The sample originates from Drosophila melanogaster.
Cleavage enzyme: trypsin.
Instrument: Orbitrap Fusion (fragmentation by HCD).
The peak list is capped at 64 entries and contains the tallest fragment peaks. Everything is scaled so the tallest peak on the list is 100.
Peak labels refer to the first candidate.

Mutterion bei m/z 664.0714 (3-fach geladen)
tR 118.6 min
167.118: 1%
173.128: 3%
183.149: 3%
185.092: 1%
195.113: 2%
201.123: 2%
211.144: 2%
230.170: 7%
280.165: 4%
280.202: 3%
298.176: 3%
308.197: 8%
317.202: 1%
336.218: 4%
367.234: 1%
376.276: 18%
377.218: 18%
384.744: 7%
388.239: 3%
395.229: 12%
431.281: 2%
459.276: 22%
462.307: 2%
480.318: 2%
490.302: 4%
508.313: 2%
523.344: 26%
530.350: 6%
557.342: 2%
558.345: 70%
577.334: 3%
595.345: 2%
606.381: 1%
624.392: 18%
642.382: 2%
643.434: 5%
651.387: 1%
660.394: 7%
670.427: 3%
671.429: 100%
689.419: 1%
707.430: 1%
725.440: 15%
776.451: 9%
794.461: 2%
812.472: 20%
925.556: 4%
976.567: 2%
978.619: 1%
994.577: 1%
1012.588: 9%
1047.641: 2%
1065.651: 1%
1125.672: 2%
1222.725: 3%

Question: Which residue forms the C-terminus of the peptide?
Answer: Lysine (K)

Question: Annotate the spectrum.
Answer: 376.276 [y1] | 523.344 [y2] | 624.392 [y3] | 725.440 [y4] | 812.472 [y5] | 925.556 [y6] | 1012.588 [y7] | 1125.672 [y8] | 1222.725 [y9] | 660.394 [y10^2+] | 317.202 [b1] | 388.239 [b2] | 459.276 [b3] | 558.345 [b4] | 671.429 [b5] | 978.619 [b8] | 1065.651 [b9] | 606.381 [y3-H2O] | 707.430 [y4-H2O] | 794.461 [y5-H2O] | 994.577 [y7-H2O] | 651.387 [y10-H2O^2+] | 1047.641 [b9-H2O] | 431.281 [a3] | 530.350 [a4] | 643.434 [a5] | 167.118 [int(PP-CO)] | 173.128 [int(IS-CO)] | 183.149 [int(IP-CO)] | 195.113 [int(PP)] | 201.123 [int(IS)] | 211.144 [int(IP)] | 280.165 [int(PIS-H2O)] | 298.176 [int(PIS)] | 308.197 [int(IPP)] | 395.229 [int(PPIS)] | 508.313 [int(PPISL)] | 595.345 [int(PPISLS)] | 230.170 [whole tag]

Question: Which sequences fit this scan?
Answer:
1. (tmt)-SAAVIPPISLSTTFK(tmt) - 0.99

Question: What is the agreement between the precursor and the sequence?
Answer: Calculation gives m/z 664.0711, hence an error of +0.4 ppm.

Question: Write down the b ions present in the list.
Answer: b1, b2, b3, b4, b5, b8 and b9.

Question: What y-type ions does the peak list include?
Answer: y1, y2, y3, y4, y5, y6, y7, y8, y9 and y10.